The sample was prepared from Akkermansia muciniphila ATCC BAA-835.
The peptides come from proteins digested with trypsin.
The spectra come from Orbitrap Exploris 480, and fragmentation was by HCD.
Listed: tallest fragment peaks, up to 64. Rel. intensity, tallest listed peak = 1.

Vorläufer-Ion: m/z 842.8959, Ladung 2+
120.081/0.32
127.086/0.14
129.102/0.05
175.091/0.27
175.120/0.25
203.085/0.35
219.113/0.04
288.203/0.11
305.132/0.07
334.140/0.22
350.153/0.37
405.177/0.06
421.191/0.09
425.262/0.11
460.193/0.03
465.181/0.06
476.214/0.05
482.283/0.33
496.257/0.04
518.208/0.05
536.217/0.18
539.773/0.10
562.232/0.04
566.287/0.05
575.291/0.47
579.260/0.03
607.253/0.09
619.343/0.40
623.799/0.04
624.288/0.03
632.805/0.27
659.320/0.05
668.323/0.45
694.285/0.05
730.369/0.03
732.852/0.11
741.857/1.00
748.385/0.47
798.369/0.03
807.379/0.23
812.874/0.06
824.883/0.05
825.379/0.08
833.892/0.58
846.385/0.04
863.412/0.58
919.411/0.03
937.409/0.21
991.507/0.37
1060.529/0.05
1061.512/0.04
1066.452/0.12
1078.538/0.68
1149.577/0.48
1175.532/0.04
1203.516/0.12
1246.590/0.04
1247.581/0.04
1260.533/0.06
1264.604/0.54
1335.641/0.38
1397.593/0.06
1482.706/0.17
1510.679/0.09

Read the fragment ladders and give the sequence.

A precursor at m/z 842.8959 with charge 2+ means a neutral mass of 1683.777 Da.

y series from the C-terminal end, starting value H2O + H+ (19.018):
y1 175.120: +156.102 = R
y2 288.203: +113.083 = L/I
y3 425.262: +137.059 = H
y4 482.283: +57.021 = G
y5 619.343: +137.060 = H
y6 748.385: +129.042 = E
y7 863.412: +115.027 = D
y8 991.507: +128.095 = K
y9 1078.538: +87.031 = S
y10 1149.577: +71.039 = A
y11 1264.604: +115.027 = D
y12 1335.641: +71.037 = A
y13 1482.706: +147.065 = F
How far from the last y ion to MH+? 202.08 = a gap (could be A + M, or C + V, or D + S, or T + T, in either order)

The b series is read from the N-terminus and starts from a proton (1.007):
b2 203.085: +202.078 = a gap (could be A + M, or C + V, or D + S, or T + T, in either order)
b3 350.153: +147.068 = F
b4 421.191: +71.038 = A
b5 536.217: +115.026 = D
b6 607.253: +71.036 = A
b7 694.285: +87.032 = S
b9 937.409: +243.124 = a gap (could be D + K, or R + S, in either order)
b10 1066.452: +129.043 = E
b11 1203.516: +137.064 = H
b12 1260.533: +57.017 = G
b13 1397.593: +137.060 = H
b14 1510.679: +113.086 = L/I
Step from the last b ion to MH+ less water: 156.09 = R

Putting the steps together: (202.078 Da)FADASKDEHGHLR. This is not a full sequence. Each L may be isoleucine.

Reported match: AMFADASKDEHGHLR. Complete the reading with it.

- AM: calculated 202.078, observed 202.078
Peptide mass: 1683.779 Da (calculated).

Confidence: 99%
Assigned peaks: 120.081 is immonium F, 175.091 is a2, 175.120 is y1, 203.085 is b2, 219.113 is int FA, 288.203 is y2, 334.140 is int FAD, 350.153 is b3, 405.177 is int FADA, 421.191 is b4, 425.262 is y3, 465.181 is int MFAD, 482.283 is y4, 496.257 is y8++, 518.208 is b5-H2O, 536.217 is b5, 539.773 is y9++, 566.287 is y10-H2O++, 575.291 is y10++, 579.260 is a6, 607.253 is b6, 619.343 is y5, 623.799 is y11-H2O++, 624.288 is y11-NH3++, 632.805 is y11++, 659.320 is y12-H2O++, 668.323 is y12++, 694.285 is b7, 730.369 is y6-H2O, 732.852 is y13-H2O++, 741.857 is y13++, 748.385 is y6, 798.369 is y14-H2O++, 807.379 is y14++, 833.892 is precursor-H2O++, 846.385 is y7-NH3, 863.412 is y7, 937.409 is b9, 991.507 is y8, 1060.529 is y9-H2O, 1061.512 is y9-NH3, 1066.452 is b10, 1078.538 is y9, 1149.577 is y10, 1203.516 is b11, 1246.590 is y11-H2O, 1247.581 is y11-NH3, 1260.533 is b12, 1264.604 is y11, 1335.641 is y12, 1397.593 is b13, 1482.706 is y13, 1510.679 is b14